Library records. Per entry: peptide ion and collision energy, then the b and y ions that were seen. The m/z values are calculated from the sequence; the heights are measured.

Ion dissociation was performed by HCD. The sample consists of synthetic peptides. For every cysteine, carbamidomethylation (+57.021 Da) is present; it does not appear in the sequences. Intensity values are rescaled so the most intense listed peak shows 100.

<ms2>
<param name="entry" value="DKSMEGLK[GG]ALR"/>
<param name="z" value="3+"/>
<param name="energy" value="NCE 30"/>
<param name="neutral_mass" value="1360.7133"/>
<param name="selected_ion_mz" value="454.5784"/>
<peak_mz>175.1190 244.1292 288.2030 296.1258 301.1927 324.6365 331.1612 357.7347 359.2401 386.2454 450.7667 462.2017 502.2475 516.2869 559.8030 591.2443 601.3780 623.8505 648.2657 714.4621 761.3498 771.4835 900.5261</peak_mz>
<rel>26 12 24 2 24 1 5 19 100 9 4 7 2 3 6 7 63 1 19 9 10 16 10</rel>
<ann>"y1" "b2" "y2" "b5++" "y4++" "b6++" "b3" "y5++" "y3" "y6++" "y7++" "b4" "b8++" "y8++" "y9++" "b5" "y4" "y10++" "b6" "y5" "b7" "y6" "y7"</ann>
</ms2>

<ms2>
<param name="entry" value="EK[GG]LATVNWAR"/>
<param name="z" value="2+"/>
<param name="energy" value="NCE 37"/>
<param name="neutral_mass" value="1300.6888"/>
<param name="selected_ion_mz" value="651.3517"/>
<peak_mz>175.1190 246.1561 372.1878 432.2354 485.2718 546.2783 645.3467 746.3944 817.4315 930.5156</peak_mz>
<rel>26 8 12 9 8 21 18 59 100 95</rel>
<ann>"y1" "y2" "b2" "y3" "b3" "y4" "y5" "y6" "y7" "y8"</ann>
</ms2>

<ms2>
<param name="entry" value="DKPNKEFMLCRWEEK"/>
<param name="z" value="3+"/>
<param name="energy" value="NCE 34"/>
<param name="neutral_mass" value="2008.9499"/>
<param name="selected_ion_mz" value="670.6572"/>
<peak_mz>147.1128 244.1292 276.1554 374.1928 405.1980 454.2082 510.7502 576.2704 591.2773 649.8046 710.3472 714.3259 778.3734 803.3868 835.3949 859.4308 867.9081 883.9213 907.4091 932.4294 1020.4931 1151.5336 1298.6021 1427.6447</peak_mz>
<rel>95 26 31 2 5 4 4 4 6 10 2 14 27 3 30 3 5 100 25 5 18 12 16 7</rel>
<ann>"y1" "b2" "y2" "y5++" "y3" "y6++" "y7++" "y8++" "y4" "y9++" "b11++" "y10++" "y11++" "b12++" "y12++" "b7" "b13++" "y13++" "y6" "b14++" "y7" "y8" "y9" "y10"</ann>
</ms2>

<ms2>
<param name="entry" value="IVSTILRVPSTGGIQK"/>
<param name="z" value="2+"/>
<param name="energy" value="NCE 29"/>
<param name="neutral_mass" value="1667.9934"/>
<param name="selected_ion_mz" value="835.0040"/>
<peak_mz>147.1128 213.1598 275.1714 388.2554 401.2395 445.2769 502.2984 514.3235 578.3458 603.3461 627.4076 634.8879 641.3799 685.4117 690.3781 697.9219 728.9277 778.4620 783.5087 787.4308 882.5771 886.4993 1042.6003 1066.6619 1155.6844 1167.7096 1224.7311 1268.7686 1281.7526 1369.8162 1394.8365 1456.8481 1522.8951</peak_mz>
<rel>48 39 56 11 11 10 26 7 7 11 6 9 14 10 7 5 73 32 50 90 78 28 25 12 40 15 14 15 57 10 100 47 48</rel>
<ann>"y1" "b2" "y2" "y3" "b4" "y4" "y5" "b5" "y11++" "y6" "b6" "y12++" "b13++" "y13++" "y7" "b14++" "y14++" "y15++" "b7" "y8" "b8" "y9" "y10" "b10" "y11" "b11" "b12" "y12" "b13" "y13" "b14" "y14" "b15"</ann>
</ms2>

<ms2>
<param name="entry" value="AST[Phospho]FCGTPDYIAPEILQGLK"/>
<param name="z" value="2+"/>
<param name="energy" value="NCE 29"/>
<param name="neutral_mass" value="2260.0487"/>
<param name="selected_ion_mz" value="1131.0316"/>
<peak_mz>147.1128 317.2183 340.0904 445.2769 558.3610 647.1895 671.4450 897.5404 968.5775 1081.6616 1244.7249 1456.8046 1557.8523 1614.8738</peak_mz>
<rel>3 6 4 8 13 4 8 73 64 16 12 100 5 17</rel>
<ann>"y1" "y3" "b3" "y4" "y5" "b5" "y6" "y8" "y9" "y10" "y11" "y13" "y14" "y15"</ann>
</ms2>

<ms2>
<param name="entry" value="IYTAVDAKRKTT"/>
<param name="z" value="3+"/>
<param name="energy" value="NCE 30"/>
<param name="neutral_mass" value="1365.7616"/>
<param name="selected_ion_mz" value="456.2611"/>
<peak_mz>221.1132 277.1547 349.2082 352.7243 410.2378 459.7720 495.2906 505.3093 545.8144 627.3461 633.4042 704.4413 819.4683 918.5367 989.5738</peak_mz>
<rel>1 8 1 10 5 17 24 3 100 57 4 7 16 6 4</rel>
<ann>"y2" "b2" "y3" "y6++" "y7++" "y8++" "y9++" "y4" "y10++" "y11++" "y5" "y6" "y7" "y8" "y9"</ann>
</ms2>

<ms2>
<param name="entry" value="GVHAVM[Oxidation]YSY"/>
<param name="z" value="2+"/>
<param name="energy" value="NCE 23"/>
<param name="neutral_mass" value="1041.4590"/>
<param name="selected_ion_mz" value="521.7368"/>
<peak_mz>182.0812 269.1132 294.1561 306.1521 365.1932 387.6838 431.1998 432.1765 464.2616 579.2119 611.2970 774.3604 861.3923</peak_mz>
<rel>99 63 5 8 6 26 100 11 11 3 27 36 40</rel>
<ann>"y1" "y2" "b3" "b6++" "b4" "b7++" "b8++" "y3" "b5" "y4" "b6" "b7" "b8"</ann>
</ms2>

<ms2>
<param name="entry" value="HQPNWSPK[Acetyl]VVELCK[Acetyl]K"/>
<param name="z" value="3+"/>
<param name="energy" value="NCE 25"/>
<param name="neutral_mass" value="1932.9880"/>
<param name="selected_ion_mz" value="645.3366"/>
<peak_mz>147.1128 266.1248 317.2183 332.1535 375.6695 409.7257 459.2599 477.2490 509.2487 544.3126 558.7829 590.3331 592.8390 608.3171 636.3550 663.2997 672.8384 719.3756 729.3947 750.3318 818.4440 834.9425 917.5125 1017.4901 1087.6180 1116.5585 1184.6708 1215.6270</peak_mz>
<rel>3 12 3 1 3 9 3 13 16 1 16 17 100 5 11 12 3 29 1 34 41 3 28 14 4 9 20 1</rel>
<ann>"y1" "b2" "y2" "b5++" "b6++" "y6++" "y7++" "y3" "b8++" "y8++" "b9++" "y4" "y9++" "b10++" "y10++" "b5" "b11++" "y5" "y11++" "b6" "y6" "y13++" "y7" "b8" "y8" "b9" "y9" "b10"</ann>
</ms2>

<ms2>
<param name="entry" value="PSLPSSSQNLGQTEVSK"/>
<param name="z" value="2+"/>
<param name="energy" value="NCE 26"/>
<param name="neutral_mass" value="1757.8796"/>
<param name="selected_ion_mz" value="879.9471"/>
<peak_mz>147.1128 185.0921 234.1448 298.1761 333.2133 395.2289 462.2558 482.2609 563.3035 569.2930 656.3250 691.3621 731.3626 748.3835 784.3835 787.9047 831.4207 861.4677 898.4265 975.5106 1011.5106 1068.5320 1103.5691 1190.6012 1196.5906 1277.6332 1297.6383 1364.6652 1426.6809 1461.7180 1525.7493</peak_mz>
<rel>3 11 12 19 7 2 4 3 7 3 2 2 100 16 3 31 2 5 2 8 5 1 4 7 2 6 1 4 3 36 3</rel>
<ann>"y1" "b2" "y2" "b3" "y3" "b4" "y4" "b5" "y5" "b6" "b7" "y6" "y14++" "y7" "b8" "y15++" "y16++" "y8" "b9" "y9" "b10" "b11" "y10" "y11" "b12" "y12" "b13" "y13" "b14" "y14" "b15"</ann>
</ms2>

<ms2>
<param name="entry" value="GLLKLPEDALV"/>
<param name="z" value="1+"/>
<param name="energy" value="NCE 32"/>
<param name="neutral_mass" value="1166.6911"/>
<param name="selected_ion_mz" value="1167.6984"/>
<peak_mz>171.1128 284.1969 412.2918 525.3759 622.4286 643.3297 751.4713 756.4138 866.4982 884.5088 937.5353 997.5928 1050.6194</peak_mz>
<rel>4 23 20 100 3 43 4 15 8 8 13 4 12</rel>
<ann>"b2" "b3" "b4" "b5" "b6" "y6" "b7" "y7" "b8" "y8" "b9" "y9" "b10"</ann>
</ms2>

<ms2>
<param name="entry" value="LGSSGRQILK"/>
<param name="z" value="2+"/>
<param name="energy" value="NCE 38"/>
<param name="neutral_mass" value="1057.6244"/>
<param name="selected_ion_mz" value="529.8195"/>
<peak_mz>147.1128 171.1128 258.1448 260.1969 343.6826 400.2247 401.2507 444.7667 473.2774 558.2994 657.4406 686.3580 714.4621 799.4421 801.4941 888.5261 912.5261 945.5476</peak_mz>
<rel>61 32 7 28 8 3 4 15 25 15 2 64 18 68 22 41 23 100</rel>
<ann>"y1" "b2" "b3" "y2" "b7++" "b8++" "y7++" "y8++" "y9++" "b6" "y5" "b7" "y6" "b8" "y7" "y8" "b9" "y9"</ann>
</ms2>